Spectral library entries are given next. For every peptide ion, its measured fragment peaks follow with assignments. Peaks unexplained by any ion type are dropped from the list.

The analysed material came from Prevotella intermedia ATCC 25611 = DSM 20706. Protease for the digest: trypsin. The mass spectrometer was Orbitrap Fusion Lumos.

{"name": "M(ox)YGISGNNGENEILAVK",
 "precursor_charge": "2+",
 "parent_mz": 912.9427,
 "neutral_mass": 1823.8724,
 "mz_array": [129.102,130.086,136.075,143.118,147.112,171.113,185.128,201.123,246.181,247.107,283.111,304.129,311.106,317.218,368.127,430.303,453.217,481.210,543.385,972.534,1069.561,1086.579,1257.639,1327.645,1344.673,1457.764,1514.766,1515.775],
 "intensity_array": [230,85,183,113,285,70,67,61,156,110,618,220,999,307,800,233,276,79,133,127,66,85,265,87,490,87,114,155],
 "ann": ["y1-H2O","y1-NH3","Imm-Y","internal-GI-CO","y1","internal-GI","internal-LA","internal-IS","y2","b2-CH4SO","a2","b3-CH4SO","b2","y3","b3","y4","a4","b4","y5","y9","y10-NH3","y10","y12","y13-NH3","y13","y14","y15","y15 isotope"]}
Confidence in the match: confident

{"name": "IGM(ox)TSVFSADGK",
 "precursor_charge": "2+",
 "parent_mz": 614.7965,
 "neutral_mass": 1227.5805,
 "mz_array": [86.096,120.080,129.102,147.113,171.113,204.134,205.064,221.095,249.090,254.150,288.101,306.111,318.148,319.161,390.198,419.196,421.172,459.220,477.230,520.739,521.242,541.297,606.290,624.298,723.367,792.389,810.399,893.437,911.447,1051.505,1052.508,1115.502,1116.505],
 "intensity_array": [643,269,185,147,332,520,218,73,141,89,72,121,260,282,217,76,119,74,615,96,120,99,126,999,440,81,710,138,743,308,315,376,414],
 "ann": ["Imm-L/I","Imm-F","y1-H2O","y1","b2","y2","internal-GM(ox)","internal-M(ox)T-CO","internal-M(ox)T","b3-CH4SO","internal-GM(ox)T-H2O","internal-GM(ox)T","b3","y3","y4","b4","internal-FSAD","y5-H2O","y5","y10-H2O++","y10-H2O++ isotope","b6-CH4SO","precursor-NH3++","y6","y7","y8-H2O","y8","y9-H2O","y9","y11-CH4SO","y11-CH4SO isotope","y11","y11 isotope"]}
Confidence in the match: confident

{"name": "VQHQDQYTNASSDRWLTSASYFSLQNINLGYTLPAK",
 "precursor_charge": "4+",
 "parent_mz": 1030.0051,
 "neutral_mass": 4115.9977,
 "mz_array": [120.080,136.075,147.113,218.150,228.134,266.124,285.154,315.202,365.193,428.287,529.335,608.273,692.398,736.337,749.419,862.502,899.395,908.896,956.939,965.445,976.544,1007.466,1015.963,1050.977,1086.499,1089.632,1094.997,1129.512,1138.513,1139.021,1185.526,1203.673,1211.047,1211.544,1220.046,1293.580,1294.083,1314.717,1328.091,1331.725,1337.089,1337.599],
 "intensity_array": [304,461,201,168,128,84,78,999,146,148,192,78,82,107,330,220,106,123,110,87,339,88,259,144,199,211,249,386,271,468,120,342,152,278,190,135,277,103,336,213,131,263],
 "ann": ["Imm-F","Imm-Y","y1","y2","b2","internal-QH","internal-NLG","y3","b3","y4","y5","b5","y6","b6","y7","y8","b7","b15++","b16-NH3++","b16++","y9","b17-NH3++","b17++","b18-NH3++","b19-NH3++","y10","b19++","b20-H2O++","b20++","b20++ isotope","b10","y11","b21-H2O++","b21-NH3++","b21++","b22++","b22++ isotope","y12-NH3","b23-H2O++","y12","b23++","b23++ isotope"]}
Confidence in the match: confident

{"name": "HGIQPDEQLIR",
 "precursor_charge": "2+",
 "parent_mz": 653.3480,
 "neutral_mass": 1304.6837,
 "mz_array": [101.071,110.071,143.117,158.092,167.092,171.112,175.118,195.087,271.175,280.176,288.203,290.160,299.170,308.171,401.288,408.235,436.229,490.762,529.345,644.343,648.307,658.387,773.411,853.442,870.466,905.406,980.511,981.499,998.524,1018.491,1111.608,1151.600,1168.629],
 "intensity_array": [37,539,53,26,37,39,137,586,31,28,24,218,36,387,26,82,394,40,76,228,59,242,35,30,999,29,77,190,435,48,328,34,665],
 "ann": ["Imm-Q","Imm-H","internal-GI-CO","y1-NH3","a2","internal-GI","y1","b2","y2-NH3","a3","y2","b3-H2O","internal-GIQ","b3","y3","a4","b4","y8-H2O++","y4","precursor-H2O++","b6","y5","y6","y7-NH3","y7","b8","y8-H2O","y8-NH3","y8","b9","y9","y10-NH3","y10"]}
Confidence in the match: confident